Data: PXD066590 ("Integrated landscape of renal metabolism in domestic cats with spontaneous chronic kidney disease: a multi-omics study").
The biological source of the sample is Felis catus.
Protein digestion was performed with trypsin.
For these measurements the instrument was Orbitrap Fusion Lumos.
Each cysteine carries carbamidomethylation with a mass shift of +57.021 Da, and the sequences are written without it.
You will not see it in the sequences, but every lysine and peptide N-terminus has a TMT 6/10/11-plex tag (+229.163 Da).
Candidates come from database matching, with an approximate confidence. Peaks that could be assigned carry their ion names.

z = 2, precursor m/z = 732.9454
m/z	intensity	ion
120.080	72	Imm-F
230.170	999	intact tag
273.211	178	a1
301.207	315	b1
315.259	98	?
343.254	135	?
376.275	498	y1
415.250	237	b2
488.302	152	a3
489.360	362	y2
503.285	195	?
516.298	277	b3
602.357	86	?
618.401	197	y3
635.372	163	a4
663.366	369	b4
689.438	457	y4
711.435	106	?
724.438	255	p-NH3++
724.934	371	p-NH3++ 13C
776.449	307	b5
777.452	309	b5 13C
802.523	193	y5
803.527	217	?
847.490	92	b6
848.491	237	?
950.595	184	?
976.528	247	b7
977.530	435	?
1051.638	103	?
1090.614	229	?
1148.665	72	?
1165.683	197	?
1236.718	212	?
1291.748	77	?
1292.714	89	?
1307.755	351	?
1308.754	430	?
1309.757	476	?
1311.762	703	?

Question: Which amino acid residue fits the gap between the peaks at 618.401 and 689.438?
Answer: The gap is 71.037, which matches alanine (A), residue mass 71.037.

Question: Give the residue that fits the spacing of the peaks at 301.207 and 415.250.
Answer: Taking the difference yields 114.043, in agreement with asparagine (N), residue mass 114.043.

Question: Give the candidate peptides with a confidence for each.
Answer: {"ANTFIAELK": 0.99}

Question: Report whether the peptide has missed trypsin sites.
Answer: Missed cleavages: none.

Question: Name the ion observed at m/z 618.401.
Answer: What appears at m/z 618.401 is y3, namely the last 3 residues (ELK), charge 1+.

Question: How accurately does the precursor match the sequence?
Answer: Compared with the calculated m/z (732.9450), the error amounts to +0.6 ppm.

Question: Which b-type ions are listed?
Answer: b1, b2, b3, b4, b5, b6 and b7.